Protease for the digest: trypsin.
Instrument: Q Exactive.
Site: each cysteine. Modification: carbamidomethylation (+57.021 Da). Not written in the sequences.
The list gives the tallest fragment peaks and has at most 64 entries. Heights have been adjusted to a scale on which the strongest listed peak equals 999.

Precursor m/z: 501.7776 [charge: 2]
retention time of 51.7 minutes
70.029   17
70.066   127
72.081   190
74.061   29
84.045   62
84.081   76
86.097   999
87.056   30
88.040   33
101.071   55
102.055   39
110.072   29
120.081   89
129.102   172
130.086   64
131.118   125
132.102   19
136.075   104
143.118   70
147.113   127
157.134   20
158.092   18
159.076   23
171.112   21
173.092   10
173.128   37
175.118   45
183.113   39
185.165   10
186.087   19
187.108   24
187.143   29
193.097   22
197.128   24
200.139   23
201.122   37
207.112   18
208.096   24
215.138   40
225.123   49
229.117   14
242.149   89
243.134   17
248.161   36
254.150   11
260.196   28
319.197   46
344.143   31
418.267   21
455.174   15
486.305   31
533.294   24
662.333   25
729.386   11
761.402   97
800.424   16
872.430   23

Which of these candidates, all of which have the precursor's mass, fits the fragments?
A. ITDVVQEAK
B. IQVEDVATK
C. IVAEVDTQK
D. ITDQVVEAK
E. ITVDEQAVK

Option B.

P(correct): 0.99
Annotated peaks: 147.11: y1 +K; 248.16: y2 +T; 319.20: y3 +A; 418.27: y4 +V; 533.29: y5 +D; 662.33: y6 +E; 761.40: y7 +V; 242.15: b2 +IQ; 129.10: y1-H2O; 130.09: y1-NH3; 201.12: y4-NH3²⁺; 872.43: y8-NH3; 225.12: b2-NH3; 143.12: internal VA-CO; 171.11: internal VA; 173.09: internal AT; 229.12: internal VE; 344.14: internal VED; 72.08: V immonium; 74.06: T immonium; 84.05: E-H2O immonium; 84.08: K-NH3 immonium; 86.10: L/I immonium; 88.04: D immonium; 101.07: Q immonium; 102.06: E immonium